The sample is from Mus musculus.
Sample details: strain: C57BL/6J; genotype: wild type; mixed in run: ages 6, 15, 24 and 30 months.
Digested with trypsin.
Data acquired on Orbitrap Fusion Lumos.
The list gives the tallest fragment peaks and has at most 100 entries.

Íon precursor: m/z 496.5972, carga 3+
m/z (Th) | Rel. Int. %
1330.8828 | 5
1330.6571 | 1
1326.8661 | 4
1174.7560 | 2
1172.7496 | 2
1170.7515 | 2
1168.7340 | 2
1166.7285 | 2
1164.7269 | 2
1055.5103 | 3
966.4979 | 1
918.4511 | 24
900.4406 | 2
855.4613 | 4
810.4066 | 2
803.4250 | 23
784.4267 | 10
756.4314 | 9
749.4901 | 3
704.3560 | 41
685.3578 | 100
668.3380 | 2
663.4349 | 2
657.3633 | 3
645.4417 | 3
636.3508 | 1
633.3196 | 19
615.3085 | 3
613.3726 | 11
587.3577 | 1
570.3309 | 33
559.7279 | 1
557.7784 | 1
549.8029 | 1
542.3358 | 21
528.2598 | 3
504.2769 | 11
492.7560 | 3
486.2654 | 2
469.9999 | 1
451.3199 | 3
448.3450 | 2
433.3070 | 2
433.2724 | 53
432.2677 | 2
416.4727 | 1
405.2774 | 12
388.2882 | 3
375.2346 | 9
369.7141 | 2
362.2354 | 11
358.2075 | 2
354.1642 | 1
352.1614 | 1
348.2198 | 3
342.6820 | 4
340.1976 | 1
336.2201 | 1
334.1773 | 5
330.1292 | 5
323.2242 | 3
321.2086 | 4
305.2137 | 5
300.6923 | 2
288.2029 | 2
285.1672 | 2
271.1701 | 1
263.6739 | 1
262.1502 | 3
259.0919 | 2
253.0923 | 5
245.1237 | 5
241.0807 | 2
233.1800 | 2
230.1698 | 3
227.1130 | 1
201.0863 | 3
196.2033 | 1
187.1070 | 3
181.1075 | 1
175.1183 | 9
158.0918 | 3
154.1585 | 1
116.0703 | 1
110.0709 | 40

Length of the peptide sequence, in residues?
Peptide length = 11 residues.

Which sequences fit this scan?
{"[+304.2071]-GAHDVAEELSR": "99%"}

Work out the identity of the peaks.
imm. H (110.0709), y1-NH3 (158.0918), y1 (175.1183), int AE (201.0863), int EE-H2O (241.0807), y2-NH3 (245.1237), int HD (253.0923), int EE (259.0919), y2 (262.1502), intact tag (305.2137), int AEE (330.1292), b4-H2O++ (334.1773), int HDV (352.1614), y3-NH3 (358.2075), b1 (362.2354), y3 (375.2346), a2 (405.2774), b2 (433.2724), y4-H2O (486.2654), b7++ (492.7560), y4 (504.2769), y9++ (528.2598), a3 (542.3358), b3 (570.3309), y5-H2O (615.3085), y5 (633.3196), a4 (657.3633), b4 (685.3578), y6 (704.3560), a5 (756.4314), b5 (784.4267), y7 (803.4250), b6 (855.4613), y8-H2O (900.4406), y8 (918.4511), b7-H2O (966.4979), y9 (1055.5103)

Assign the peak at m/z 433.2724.
What appears at m/z 433.2724 is b2, namely the first 2 residues (GA), charge 1+.

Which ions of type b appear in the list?
b1, b2, b3, b4, b5, b6 and b7.

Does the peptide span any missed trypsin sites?
There are none.

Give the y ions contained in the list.
y1, y2, y3, y4, y5, y6, y7, y8 and y9.